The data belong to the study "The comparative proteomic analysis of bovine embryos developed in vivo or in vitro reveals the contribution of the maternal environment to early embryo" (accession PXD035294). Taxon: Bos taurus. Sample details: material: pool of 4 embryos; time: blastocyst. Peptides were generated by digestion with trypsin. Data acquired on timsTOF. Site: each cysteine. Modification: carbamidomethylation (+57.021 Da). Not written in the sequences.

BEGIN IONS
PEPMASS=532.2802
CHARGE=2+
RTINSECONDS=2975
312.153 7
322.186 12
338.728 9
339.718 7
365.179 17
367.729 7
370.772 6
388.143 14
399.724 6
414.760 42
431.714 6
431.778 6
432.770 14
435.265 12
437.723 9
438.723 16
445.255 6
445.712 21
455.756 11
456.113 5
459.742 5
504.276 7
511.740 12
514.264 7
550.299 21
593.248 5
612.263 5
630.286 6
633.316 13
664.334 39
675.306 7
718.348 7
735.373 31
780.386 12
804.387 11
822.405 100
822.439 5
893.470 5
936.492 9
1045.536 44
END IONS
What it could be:
- QLSANDLFR: 0.99
Formula: C46H74N14O15 | Calculated mass: 1062.5458 Da | Explained intensity: 46% | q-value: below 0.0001 | Protein match: Epiplakin 1 (EPPK1, A0A3Q1LMV9) | Taxon: Bos taurus
Annotated peaks:
* 322.186 = y2
* 435.265 = y3
* 550.299 = y4
* 664.334 = y5
* 735.373 = y6
* 822.405 = y7
* 514.264 = b5
* 718.348 = y6-NH3
* 804.387 = y7-H2O
* 459.742 = y8-NH3++
* 312.153 = b3-NH3
* 612.263 = b6-NH3
* 388.143 = int. SAND